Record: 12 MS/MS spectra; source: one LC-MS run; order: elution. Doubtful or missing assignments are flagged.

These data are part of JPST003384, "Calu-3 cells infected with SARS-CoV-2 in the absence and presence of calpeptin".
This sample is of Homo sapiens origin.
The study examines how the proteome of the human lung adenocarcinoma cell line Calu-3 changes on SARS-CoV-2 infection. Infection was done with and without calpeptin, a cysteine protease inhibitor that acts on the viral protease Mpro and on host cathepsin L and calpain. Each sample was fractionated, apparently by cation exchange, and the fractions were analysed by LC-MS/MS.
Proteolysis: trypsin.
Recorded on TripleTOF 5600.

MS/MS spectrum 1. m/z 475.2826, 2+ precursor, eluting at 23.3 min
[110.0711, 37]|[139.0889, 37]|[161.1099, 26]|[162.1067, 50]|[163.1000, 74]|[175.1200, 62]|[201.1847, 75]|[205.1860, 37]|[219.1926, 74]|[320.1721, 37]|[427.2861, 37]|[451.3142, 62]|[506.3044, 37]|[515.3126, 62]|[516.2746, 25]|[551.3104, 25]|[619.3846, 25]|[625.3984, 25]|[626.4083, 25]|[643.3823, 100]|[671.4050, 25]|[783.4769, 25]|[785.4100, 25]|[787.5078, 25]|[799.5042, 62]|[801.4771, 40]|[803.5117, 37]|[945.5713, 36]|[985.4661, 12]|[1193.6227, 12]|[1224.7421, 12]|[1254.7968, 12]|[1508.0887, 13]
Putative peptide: unidentified
Measured neutral mass: 948.551 Da

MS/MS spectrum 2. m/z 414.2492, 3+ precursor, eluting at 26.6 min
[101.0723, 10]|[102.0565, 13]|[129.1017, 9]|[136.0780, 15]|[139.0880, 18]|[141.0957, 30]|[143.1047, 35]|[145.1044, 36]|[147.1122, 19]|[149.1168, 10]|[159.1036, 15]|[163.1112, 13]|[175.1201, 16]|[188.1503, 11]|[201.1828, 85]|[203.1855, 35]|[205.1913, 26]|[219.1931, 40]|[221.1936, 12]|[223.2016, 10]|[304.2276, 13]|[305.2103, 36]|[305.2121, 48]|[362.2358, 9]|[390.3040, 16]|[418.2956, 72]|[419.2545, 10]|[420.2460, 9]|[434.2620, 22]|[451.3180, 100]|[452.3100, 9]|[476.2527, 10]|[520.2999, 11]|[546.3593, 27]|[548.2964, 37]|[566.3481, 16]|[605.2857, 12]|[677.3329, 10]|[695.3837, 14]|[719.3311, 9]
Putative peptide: no confident match
Measured neutral mass: 1239.726 Da

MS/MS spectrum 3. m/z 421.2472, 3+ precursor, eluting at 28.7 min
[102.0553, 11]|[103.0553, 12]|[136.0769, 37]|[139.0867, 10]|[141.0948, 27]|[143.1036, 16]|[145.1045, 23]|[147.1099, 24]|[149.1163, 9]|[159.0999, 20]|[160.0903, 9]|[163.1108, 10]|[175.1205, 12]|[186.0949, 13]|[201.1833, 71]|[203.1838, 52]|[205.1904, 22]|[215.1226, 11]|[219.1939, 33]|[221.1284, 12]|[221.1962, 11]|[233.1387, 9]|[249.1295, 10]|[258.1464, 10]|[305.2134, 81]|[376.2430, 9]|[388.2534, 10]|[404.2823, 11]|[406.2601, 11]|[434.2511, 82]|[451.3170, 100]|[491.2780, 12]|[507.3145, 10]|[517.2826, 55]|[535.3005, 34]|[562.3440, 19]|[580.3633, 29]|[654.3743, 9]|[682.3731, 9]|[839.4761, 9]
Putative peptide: no confident match
Measured neutral mass: 1260.720 Da

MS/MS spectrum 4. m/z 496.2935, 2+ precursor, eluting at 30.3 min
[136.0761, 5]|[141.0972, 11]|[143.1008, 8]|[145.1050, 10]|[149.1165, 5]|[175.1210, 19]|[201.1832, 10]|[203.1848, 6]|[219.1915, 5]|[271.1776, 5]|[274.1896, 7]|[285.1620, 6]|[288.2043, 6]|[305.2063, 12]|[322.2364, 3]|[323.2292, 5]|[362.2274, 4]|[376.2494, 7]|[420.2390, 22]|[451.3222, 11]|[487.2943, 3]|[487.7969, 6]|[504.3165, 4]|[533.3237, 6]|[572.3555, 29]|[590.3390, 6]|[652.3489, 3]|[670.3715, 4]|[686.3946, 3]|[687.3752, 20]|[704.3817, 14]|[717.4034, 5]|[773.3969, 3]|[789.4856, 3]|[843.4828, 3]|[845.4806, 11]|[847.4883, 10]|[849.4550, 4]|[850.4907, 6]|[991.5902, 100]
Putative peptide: (itraq8)-DVAGGLR - tentative
Measured neutral mass: 990.572 Da
Fragment ions:
[136.0761, 5] = ?|[141.0972, 11] = ?|[143.1008, 8] = ?|[145.1050, 10] = ?|[149.1165, 5] = ?|[175.1210, 19] = y1+|[201.1832, 10] = ?|[203.1848, 6] = ?|[219.1915, 5] = ?|[271.1776, 5] = y2-NH3+|[274.1896, 7] = ?|[285.1620, 6] = ?|[288.2043, 6] = y2+|[305.2063, 12] = ?|[322.2364, 3] = ?|[323.2292, 5] = ?|[362.2274, 4] = ?|[376.2494, 7] = ?|[420.2390, 22] = b1+|[451.3222, 11] = ?|[487.2943, 3] = prec-H2O++|[487.7969, 6] = ?|[504.3165, 4] = ?|[533.3237, 6] = ?|[572.3555, 29] = y6+|[590.3390, 6] = b3+|[652.3489, 3] = ?|[670.3715, 4] = ?|[686.3946, 3] = ?|[687.3752, 20] = ?|[704.3817, 14] = b5+|[717.4034, 5] = ?|[773.3969, 3] = ?|[789.4856, 3] = ?|[843.4828, 3] = ?|[845.4806, 11] = ?|[847.4883, 10] = ?|[849.4550, 4] = ?|[850.4907, 6] = ?|[991.5902, 100] = prec+

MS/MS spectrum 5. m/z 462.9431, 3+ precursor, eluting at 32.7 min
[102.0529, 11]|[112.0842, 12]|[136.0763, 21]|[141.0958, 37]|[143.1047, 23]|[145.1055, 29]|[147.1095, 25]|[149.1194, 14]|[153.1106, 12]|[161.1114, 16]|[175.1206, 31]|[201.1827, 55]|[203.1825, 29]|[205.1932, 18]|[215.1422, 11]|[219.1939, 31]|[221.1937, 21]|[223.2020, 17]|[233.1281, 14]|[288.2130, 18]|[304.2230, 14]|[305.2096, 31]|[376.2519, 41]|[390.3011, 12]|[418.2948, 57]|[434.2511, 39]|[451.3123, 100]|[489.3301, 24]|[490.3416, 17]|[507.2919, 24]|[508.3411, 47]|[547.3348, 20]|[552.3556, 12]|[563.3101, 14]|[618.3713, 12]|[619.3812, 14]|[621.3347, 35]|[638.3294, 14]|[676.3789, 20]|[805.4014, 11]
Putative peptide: unassigned
Measured neutral mass: 1385.807 Da

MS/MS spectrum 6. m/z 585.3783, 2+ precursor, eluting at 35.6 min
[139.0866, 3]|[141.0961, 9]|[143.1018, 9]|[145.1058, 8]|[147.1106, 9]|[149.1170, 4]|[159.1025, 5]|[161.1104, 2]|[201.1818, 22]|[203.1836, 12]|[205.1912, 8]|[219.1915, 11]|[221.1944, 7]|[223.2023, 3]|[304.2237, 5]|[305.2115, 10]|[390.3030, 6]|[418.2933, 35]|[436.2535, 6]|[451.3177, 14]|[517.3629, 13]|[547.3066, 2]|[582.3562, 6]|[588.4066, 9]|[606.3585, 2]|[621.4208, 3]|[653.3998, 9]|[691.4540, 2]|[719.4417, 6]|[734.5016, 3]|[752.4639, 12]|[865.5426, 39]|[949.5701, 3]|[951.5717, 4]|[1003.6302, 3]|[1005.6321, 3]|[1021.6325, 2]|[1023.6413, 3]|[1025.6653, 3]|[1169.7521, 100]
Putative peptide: no peptide assigned
Measured neutral mass: 1168.742 Da

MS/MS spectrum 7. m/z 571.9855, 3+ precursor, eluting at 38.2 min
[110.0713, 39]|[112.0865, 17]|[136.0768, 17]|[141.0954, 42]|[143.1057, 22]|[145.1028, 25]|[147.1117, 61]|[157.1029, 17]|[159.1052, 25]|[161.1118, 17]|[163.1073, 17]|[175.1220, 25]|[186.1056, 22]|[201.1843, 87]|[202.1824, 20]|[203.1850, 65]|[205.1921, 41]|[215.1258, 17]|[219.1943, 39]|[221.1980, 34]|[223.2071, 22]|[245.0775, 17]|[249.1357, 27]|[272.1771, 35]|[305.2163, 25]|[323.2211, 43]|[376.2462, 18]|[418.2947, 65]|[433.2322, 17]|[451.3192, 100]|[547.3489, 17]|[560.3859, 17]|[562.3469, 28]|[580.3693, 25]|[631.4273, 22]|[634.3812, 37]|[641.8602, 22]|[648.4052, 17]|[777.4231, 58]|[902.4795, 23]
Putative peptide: (itraq8)-LETELDEEK(itraq8) - fair
Measured neutral mass: 1712.935 Da
Fragment ions:
[110.0713, 39] = ?|[112.0865, 17] = ?|[136.0768, 17] = ?|[141.0954, 42] = ?|[143.1057, 22] = ?|[145.1028, 25] = ?|[147.1117, 61] = ?|[157.1029, 17] = ?|[159.1052, 25] = ?|[161.1118, 17] = ?|[163.1073, 17] = ?|[175.1220, 25] = ?|[186.1056, 22] = ?|[201.1843, 87] = ?|[202.1824, 20] = ?|[203.1850, 65] = ?|[205.1921, 41] = ?|[215.1258, 17] = ?|[219.1943, 39] = ?|[221.1980, 34] = ?|[223.2071, 22] = ?|[245.0775, 17] = ?|[249.1357, 27] = ?|[272.1771, 35] = ?|[305.2163, 25] = ?|[323.2211, 43] = ?|[376.2462, 18] = ?|[418.2947, 65] = b1+|[433.2322, 17] = ?|[451.3192, 100] = y1+|[547.3489, 17] = b2+|[560.3859, 17] = ?|[562.3469, 28] = y2-H2O+|[580.3693, 25] = y2+|[631.4273, 22] = ?|[634.3812, 37] = ?|[641.8602, 22] = ?|[648.4052, 17] = ?|[777.4231, 58] = b4+|[902.4795, 23] = ?

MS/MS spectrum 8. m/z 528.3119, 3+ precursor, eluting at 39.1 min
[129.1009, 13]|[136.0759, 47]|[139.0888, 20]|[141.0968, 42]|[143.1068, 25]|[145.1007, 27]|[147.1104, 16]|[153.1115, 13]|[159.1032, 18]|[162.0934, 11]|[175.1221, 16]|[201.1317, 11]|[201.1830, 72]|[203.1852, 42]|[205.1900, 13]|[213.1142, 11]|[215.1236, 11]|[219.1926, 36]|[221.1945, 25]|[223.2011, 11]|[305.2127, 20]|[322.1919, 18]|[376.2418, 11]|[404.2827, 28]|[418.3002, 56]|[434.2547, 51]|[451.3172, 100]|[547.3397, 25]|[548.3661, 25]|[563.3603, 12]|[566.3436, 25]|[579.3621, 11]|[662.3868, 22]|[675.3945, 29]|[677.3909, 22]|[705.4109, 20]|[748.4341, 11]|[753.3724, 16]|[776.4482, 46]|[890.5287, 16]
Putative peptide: (itraq8)-ELSAALQDK(itraq8) - good
Modified residues: an iTRAQ 8-plex tag on the N-terminus and an iTRAQ 8-plex tag on K9
Monoisotopic mass: 1581.9187 Da
Share of listed intensity explained: 27%
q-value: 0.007
Measured neutral mass: 1581.914 Da
Fragment ions:
[129.1009, 13] = ?|[136.0759, 47] = ?|[139.0888, 20] = ?|[141.0968, 42] = ?|[143.1068, 25] = ?|[145.1007, 27] = ?|[147.1104, 16] = ?|[153.1115, 13] = ?|[159.1032, 18] = ?|[162.0934, 11] = ?|[175.1221, 16] = ?|[201.1317, 11] = ?|[201.1830, 72] = ?|[203.1852, 42] = ?|[205.1900, 13] = ?|[213.1142, 11] = ?|[215.1236, 11] = ?|[219.1926, 36] = ?|[221.1945, 25] = ?|[223.2011, 11] = ?|[305.2127, 20] = cleaved tag|[322.1919, 18] = ?|[376.2418, 11] = ?|[404.2827, 28] = ?|[418.3002, 56] = ?|[434.2547, 51] = b1+|[451.3172, 100] = y1+|[547.3397, 25] = b2+|[548.3661, 25] = ?|[563.3603, 12] = ?|[566.3436, 25] = y2+|[579.3621, 11] = ?|[662.3868, 22] = ?|[675.3945, 29] = ?|[677.3909, 22] = ?|[705.4109, 20] = b4+|[748.4341, 11] = ?|[753.3724, 16] = ?|[776.4482, 46] = b5+|[890.5287, 16] = ?

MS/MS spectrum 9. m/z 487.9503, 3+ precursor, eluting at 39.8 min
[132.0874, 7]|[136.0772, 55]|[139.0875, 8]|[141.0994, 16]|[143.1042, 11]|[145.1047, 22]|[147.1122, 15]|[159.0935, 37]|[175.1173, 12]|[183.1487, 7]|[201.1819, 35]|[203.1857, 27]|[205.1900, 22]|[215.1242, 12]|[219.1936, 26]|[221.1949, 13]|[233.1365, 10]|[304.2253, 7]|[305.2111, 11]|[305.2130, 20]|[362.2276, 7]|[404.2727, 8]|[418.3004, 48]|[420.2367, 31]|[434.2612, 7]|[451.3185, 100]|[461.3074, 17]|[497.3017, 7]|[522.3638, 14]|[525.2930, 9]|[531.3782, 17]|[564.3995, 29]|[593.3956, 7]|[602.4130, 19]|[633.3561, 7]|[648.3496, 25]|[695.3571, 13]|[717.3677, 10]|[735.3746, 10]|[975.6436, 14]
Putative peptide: (itraq8)-DLDSYLK(itraq8) - good
Modified residues: an iTRAQ 8-plex tag on the N-terminus and an iTRAQ 8-plex tag on K7
Monoisotopic mass: 1460.8336 Da
Share of listed intensity explained: 35%
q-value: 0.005
Measured neutral mass: 1460.829 Da
Fragment ions:
[132.0874, 7] = ?|[136.0772, 55] = Y immonium|[139.0875, 8] = ?|[141.0994, 16] = ?|[143.1042, 11] = ?|[145.1047, 22] = ?|[147.1122, 15] = ?|[159.0935, 37] = ?|[175.1173, 12] = ?|[183.1487, 7] = ?|[201.1819, 35] = ?|[203.1857, 27] = ?|[205.1900, 22] = ?|[215.1242, 12] = ?|[219.1936, 26] = ?|[221.1949, 13] = ?|[233.1365, 10] = ?|[304.2253, 7] = ?|[305.2111, 11] = cleaved tag|[305.2130, 20] = ?|[362.2276, 7] = ?|[404.2727, 8] = ?|[418.3004, 48] = ?|[420.2367, 31] = b1+|[434.2612, 7] = ?|[451.3185, 100] = y1+|[461.3074, 17] = ?|[497.3017, 7] = ?|[522.3638, 14] = ?|[525.2930, 9] = ?|[531.3782, 17] = ?|[564.3995, 29] = y2+|[593.3956, 7] = ?|[602.4130, 19] = ?|[633.3561, 7] = ?|[648.3496, 25] = b3+|[695.3571, 13] = ?|[717.3677, 10] = b4-H2O+|[735.3746, 10] = b4+|[975.6436, 14] = ?

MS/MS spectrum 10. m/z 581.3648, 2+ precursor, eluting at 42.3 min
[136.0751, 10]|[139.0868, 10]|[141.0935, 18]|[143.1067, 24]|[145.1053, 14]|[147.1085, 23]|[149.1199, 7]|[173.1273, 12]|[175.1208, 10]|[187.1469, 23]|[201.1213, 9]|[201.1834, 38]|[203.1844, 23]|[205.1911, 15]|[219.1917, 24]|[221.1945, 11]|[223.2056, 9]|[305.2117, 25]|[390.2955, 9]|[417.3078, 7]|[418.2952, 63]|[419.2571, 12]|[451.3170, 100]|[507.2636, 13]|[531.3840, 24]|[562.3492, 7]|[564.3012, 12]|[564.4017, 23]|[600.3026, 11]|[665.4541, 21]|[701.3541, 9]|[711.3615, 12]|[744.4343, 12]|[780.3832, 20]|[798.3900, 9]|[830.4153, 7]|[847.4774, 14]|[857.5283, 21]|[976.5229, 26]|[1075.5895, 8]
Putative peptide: no reliable match
Measured neutral mass: 1160.715 Da

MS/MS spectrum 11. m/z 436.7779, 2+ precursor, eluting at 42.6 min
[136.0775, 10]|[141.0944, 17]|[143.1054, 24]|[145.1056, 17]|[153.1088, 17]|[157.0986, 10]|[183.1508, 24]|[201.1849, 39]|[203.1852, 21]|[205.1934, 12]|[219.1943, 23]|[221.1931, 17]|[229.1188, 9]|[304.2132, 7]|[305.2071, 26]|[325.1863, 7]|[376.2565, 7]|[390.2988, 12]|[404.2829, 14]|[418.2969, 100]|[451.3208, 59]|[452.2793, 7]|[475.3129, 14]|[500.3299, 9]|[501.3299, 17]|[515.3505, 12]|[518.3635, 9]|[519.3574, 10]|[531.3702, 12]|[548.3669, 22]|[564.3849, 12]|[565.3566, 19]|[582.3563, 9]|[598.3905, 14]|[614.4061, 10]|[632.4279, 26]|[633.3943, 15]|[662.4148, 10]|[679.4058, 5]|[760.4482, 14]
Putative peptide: unknown
Measured neutral mass: 871.541 Da

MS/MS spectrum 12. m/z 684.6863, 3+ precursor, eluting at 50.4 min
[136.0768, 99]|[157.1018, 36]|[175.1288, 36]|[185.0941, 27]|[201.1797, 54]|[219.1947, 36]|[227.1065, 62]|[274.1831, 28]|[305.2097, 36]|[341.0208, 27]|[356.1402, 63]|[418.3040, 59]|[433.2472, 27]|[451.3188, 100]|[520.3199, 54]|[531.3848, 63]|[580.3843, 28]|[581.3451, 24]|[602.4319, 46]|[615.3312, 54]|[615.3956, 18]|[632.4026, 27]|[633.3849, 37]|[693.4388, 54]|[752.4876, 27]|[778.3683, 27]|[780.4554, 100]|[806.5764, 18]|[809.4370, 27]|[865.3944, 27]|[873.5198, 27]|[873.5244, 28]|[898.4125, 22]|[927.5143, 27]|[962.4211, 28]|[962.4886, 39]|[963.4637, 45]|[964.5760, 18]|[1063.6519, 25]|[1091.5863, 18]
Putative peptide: (itraq8)-QSLFFYPSYPDEVR - tentative
Measured neutral mass: 2051.037 Da
Fragment ions:
[136.0768, 99] = Y immonium|[157.1018, 36] = ?|[175.1288, 36] = ?|[185.0941, 27] = ?|[201.1797, 54] = ?|[219.1947, 36] = ?|[227.1065, 62] = ?|[274.1831, 28] = y2+|[305.2097, 36] = cleaved tag|[341.0208, 27] = ?|[356.1402, 63] = ?|[418.3040, 59] = ?|[433.2472, 27] = ?|[451.3188, 100] = ?|[520.3199, 54] = ?|[531.3848, 63] = ?|[580.3843, 28] = ?|[581.3451, 24] = ?|[602.4319, 46] = ?|[615.3312, 54] = ?|[615.3956, 18] = ?|[632.4026, 27] = ?|[633.3849, 37] = b3+|[693.4388, 54] = ?|[752.4876, 27] = ?|[778.3683, 27] = y6+|[780.4554, 100] = b4+|[806.5764, 18] = ?|[809.4370, 27] = ?|[865.3944, 27] = y7+|[873.5198, 27] = ?|[873.5244, 28] = ?|[898.4125, 22] = ?|[927.5143, 27] = b5+|[962.4211, 28] = ?|[962.4886, 39] = ?|[963.4637, 45] = ?|[964.5760, 18] = ?|[1063.6519, 25] = ?|[1091.5863, 18] = ?